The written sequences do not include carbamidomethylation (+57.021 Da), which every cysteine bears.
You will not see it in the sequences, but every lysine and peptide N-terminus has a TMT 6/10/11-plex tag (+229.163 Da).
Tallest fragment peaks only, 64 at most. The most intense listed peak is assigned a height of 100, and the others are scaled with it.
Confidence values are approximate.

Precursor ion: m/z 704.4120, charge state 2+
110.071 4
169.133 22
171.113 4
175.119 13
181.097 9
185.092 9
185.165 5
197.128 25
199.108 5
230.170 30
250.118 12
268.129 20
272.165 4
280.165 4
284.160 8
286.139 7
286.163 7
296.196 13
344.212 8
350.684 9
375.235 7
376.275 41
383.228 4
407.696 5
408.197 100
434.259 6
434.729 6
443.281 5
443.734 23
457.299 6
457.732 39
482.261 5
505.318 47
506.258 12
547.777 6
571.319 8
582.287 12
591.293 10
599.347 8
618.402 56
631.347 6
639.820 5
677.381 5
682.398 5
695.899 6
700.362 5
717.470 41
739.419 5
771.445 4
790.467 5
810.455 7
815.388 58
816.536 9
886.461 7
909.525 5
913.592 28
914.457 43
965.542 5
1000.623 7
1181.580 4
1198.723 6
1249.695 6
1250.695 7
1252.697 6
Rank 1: NVYAITQTLR [0.90]
Chemical formula: C60[13C]4H107N16[15N]O18
Calculated mass: 1406.8085 Da
Explained intensity: 8%
Bond coverage: 5 of 9
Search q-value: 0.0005
From protein: DNA-directed RNA polymerase subunit beta (rpoB, A0ABX6NLD5)
Residues: 963-972
Observed mass: 1406.809 Da
Marked peaks: y1 175.12, intact tag 230.17, b1 344.21, b2 443.28, b4 677.38, precursor-NH3++ 695.90, b5 790.47, y8 965.54
Probable co-eluting peptide: GFHEDVPTSPVVIEK/3 at m/z 704.73, with y1 376.28, b2 434.26, y2 505.32, b3 571.32, y3 618.40, b4 700.36, y4 717.47, b5 815.39, y5 816.54, y6 913.59, b6 914.46, y7 1000.62, y9 1198.72

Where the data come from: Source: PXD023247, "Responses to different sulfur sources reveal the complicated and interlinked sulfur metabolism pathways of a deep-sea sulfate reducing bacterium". Origin (species): Oceanidesulfovibrio marinus. Sample conditions: run type: fraction series; strain: CS1; material: cells. For digestion, trypsin was used. Instrument: Q Exactive Plus, HCD.